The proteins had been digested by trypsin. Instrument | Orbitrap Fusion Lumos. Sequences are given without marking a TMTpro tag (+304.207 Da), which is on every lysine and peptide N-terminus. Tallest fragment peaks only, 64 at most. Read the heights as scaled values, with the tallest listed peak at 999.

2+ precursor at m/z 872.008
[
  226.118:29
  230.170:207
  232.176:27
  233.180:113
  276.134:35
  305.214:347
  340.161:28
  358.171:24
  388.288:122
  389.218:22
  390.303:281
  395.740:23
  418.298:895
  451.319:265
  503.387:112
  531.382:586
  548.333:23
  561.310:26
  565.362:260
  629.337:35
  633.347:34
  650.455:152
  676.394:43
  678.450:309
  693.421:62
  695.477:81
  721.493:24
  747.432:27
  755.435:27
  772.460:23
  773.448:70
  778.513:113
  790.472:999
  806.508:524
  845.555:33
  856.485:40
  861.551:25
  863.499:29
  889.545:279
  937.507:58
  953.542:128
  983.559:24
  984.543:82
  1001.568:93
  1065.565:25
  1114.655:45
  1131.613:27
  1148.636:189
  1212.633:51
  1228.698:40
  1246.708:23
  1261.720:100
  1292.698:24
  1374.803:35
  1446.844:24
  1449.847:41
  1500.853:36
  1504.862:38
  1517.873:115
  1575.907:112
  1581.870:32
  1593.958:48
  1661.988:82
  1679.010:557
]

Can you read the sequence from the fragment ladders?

A neutral mass of 1742.001 Da follows from the precursor at m/z 872.008 with charge 2+.

y series, read from the C-terminus, beginning at water plus a proton (19.018):
y1 451.319: +432.301 = K(+304.21)
y2 565.362: +114.043 = N
y3 693.421: +128.059 = Q
y4 790.472: +97.051 = P
y5 937.507: +147.035 = M(+15.99)
y6 1065.565: +128.058 = Q
y7 1212.633: +147.068 = F
From the last y ion to the intact peptide (MH+): 530.38 = maybe L/I + L/I, after taking off the terminal +304.21

b ions, from the N-terminus, starting at a proton (1.007):
b1 418.298: +417.291 = L/I with the terminal +304.21
b2 531.382: +113.084 = L/I
b3 678.450: +147.068 = F
b4 806.508: +128.058 = Q
b5 953.542: +147.034 = M(+15.99)
b(n) 1292.698: +339.156 = residues not identified by this step
Delta mass, final b ion to full peptide (MH+ minus water): 432.30 = K(+304.21)

Sequence matched: LIFQM[Oxidation]PQNK (theoretical mass 1742.005 Da). Telling L from I takes more than these masses.

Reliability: 99%
Peaks accounted for: 226.118 internal PQ, 276.134 internal FQ, 305.214 tag ion, 340.161 internal PQN, 389.218 internal IFQ, 390.303 a1, 395.740 y4++, 418.298 b1, 451.319 y1, 503.387 a2, 531.382 b2, 548.333 y2-NH3, 565.362 y2, 650.455 a3, 676.394 y3-NH3, 678.450 b3, 693.421 y3, 772.460 y4-H2O, 773.448 y4-NH3, 778.513 a4, 790.472 y4, 806.508 b4, 863.499 p-NH3++, 889.545 b5-CH4SO, 937.507 y5, 953.542 b5, 1001.568 y6-CH4SO, 1065.565 y6, 1114.655 b7-CH4SO, 1148.636 y7-CH4SO, 1212.633 y7, 1228.698 b8-CH4SO, 1261.720 y8-CH4SO, 1292.698 b8